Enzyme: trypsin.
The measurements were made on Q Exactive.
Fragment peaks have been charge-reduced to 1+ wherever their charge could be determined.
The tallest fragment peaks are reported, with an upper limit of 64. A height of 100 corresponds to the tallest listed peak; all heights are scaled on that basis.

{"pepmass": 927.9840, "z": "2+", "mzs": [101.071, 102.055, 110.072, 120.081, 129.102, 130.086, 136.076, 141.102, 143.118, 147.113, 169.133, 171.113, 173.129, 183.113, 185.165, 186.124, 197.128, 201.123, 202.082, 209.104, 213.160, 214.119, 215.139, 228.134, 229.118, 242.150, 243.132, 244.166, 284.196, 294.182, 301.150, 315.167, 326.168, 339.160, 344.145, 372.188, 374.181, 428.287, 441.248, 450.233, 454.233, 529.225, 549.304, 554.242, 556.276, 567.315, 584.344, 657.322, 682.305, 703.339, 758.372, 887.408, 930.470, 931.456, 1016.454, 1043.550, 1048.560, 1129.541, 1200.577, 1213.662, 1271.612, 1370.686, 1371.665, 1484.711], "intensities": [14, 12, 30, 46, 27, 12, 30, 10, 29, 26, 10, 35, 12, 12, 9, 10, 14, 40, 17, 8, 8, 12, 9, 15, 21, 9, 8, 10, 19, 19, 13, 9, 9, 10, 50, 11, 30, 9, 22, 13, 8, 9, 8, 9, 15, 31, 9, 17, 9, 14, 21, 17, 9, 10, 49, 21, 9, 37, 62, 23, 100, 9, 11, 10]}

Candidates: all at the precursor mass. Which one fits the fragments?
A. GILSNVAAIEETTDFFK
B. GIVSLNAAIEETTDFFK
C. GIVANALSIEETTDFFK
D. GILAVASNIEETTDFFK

A, i.e. GILSNVAAIEETTDFFK. b and y ions with a match: 16 for A, 13 for B, 10 for C and 11 for D.

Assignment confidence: probable
Fragment assignments: 1271.612 = y11, 1200.577 = y10, 1016.454 = y8, 120.081 = immonium F, 201.123 = int LS, 1129.541 = y9, 171.113 = b2, 567.315 = b6-NH3, 143.118 = a2, 129.102 = y1-H2O, 147.113 = y1, 441.248 = y3, 758.372 = y6, 284.196 = b3, 294.182 = y2, 202.082 = int SN, 887.408 = y7, 657.322 = y5, 556.276 = y4, 301.150 = int SNV, 214.119 = int NV, 130.086 = y1-NH3, 183.113 = int LS-H2O, 102.055 = immonium E, 173.129 = int LS-CO, 372.188 = int SNVA, 1484.711 = y13, 186.124 = int NV-CO, 315.167 = int LSN, 584.344 = b6, 1370.686 = y12, 242.150 = int VAA, 215.139 = int IE-CO, 243.132 = int IE